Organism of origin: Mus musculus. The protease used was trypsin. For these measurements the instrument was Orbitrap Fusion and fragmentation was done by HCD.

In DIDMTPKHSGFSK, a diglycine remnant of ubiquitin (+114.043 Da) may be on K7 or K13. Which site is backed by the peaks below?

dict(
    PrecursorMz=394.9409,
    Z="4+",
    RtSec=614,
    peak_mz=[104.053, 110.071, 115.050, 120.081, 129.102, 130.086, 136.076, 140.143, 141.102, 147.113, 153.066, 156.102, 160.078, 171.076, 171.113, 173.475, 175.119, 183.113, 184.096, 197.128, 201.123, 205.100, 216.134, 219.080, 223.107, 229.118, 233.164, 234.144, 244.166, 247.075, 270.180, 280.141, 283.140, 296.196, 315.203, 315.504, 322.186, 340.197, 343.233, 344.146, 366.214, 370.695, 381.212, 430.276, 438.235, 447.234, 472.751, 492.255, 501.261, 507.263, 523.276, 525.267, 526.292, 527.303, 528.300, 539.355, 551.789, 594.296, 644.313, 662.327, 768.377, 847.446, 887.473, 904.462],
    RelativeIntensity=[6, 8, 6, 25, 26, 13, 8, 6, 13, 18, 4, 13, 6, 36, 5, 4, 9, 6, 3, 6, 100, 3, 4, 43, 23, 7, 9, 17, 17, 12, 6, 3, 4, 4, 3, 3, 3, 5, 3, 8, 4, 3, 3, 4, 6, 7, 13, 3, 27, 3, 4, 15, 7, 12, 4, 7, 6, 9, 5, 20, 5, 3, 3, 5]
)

On the basis of y1+ at 147.113, y2+ at 234.144 and y6+ at 662.327, the site that fits is K7, not K13. Localized to K7: DIDMTPK(+114.04)HSGFSK.

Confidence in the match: confident
Labelled peaks: 104.053 imm. M, 110.071 imm. H, 120.081 imm. F, 129.102 y1-H2O+, 130.086 y1-NH3+, 147.113 y1+, 201.123 a2+, 216.134 y2-H2O+, 219.080 DM-CO internal, 229.118 b2+, 234.144 y2+, 247.075 DM internal, 340.197 PK(+114.04) internal, 344.146 b3+, 381.212 y3+, 438.235 y4+, 492.255 y8-H2O++, 501.261 y8++, 525.267 y5+, 551.789 y9++, 644.313 y6-H2O+, 662.327 y6+, 768.377 PK(+114.04)HSGF internal, 904.462 y7+